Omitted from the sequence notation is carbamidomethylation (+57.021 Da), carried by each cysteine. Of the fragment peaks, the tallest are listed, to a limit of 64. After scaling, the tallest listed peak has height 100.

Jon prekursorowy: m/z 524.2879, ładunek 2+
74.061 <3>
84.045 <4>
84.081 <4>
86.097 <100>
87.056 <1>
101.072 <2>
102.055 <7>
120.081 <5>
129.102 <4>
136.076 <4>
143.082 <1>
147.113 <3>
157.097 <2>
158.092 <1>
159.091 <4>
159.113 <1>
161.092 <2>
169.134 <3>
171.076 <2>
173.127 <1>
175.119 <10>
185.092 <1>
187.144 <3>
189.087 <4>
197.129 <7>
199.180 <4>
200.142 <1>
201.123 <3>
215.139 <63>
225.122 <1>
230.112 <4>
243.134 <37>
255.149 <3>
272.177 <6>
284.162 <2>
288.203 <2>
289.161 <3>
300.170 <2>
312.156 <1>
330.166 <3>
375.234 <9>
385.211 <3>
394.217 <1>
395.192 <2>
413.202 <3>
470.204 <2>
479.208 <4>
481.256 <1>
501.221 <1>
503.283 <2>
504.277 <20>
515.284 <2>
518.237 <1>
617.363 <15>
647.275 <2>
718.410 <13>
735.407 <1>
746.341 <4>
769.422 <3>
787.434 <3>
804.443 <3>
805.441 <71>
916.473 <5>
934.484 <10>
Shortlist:
* LESTIESLR - very high
Elemental formula: C44H78N12O17
Precursor error: +0.4 ppm
Explained intensity: 79%
Bonds covered: 8 of 8
Stretches of unproven order: none
Peak identities:
74.061 imm T
84.045 imm E-H2O
86.097 imm L/I
102.055 imm E
158.092 y1-NH3
161.092 int. ST-CO
171.076 int. ST-H2O
173.127 int. SL-CO
175.119 y1
189.087 int. ST
201.123 int. SL
215.139 a2
225.122 b2-H2O
243.134 b2
288.203 y2
312.156 b3-H2O
330.166 b3
375.234 y3
394.217 y7-H2O 2+
413.202 b4-H2O
504.277 y4
515.284 prec-H2O 2+
617.363 y5
718.410 y6
787.434 y7-H2O
805.441 y7
916.473 y8-H2O
934.484 y8

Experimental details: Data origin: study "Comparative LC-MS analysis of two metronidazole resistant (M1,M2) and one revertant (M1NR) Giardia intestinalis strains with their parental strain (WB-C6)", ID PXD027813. Organism: Giardia lamblia ATCC 50803. Sample conditions: material: trophozoite cells; medium: TYI-S-33; strain: WB-C6; genotype: parental, metronidazole sensitive. The protease here was trypsin. The mass spectrometer used was Q Exactive Plus, with HCD as the fragmentation method.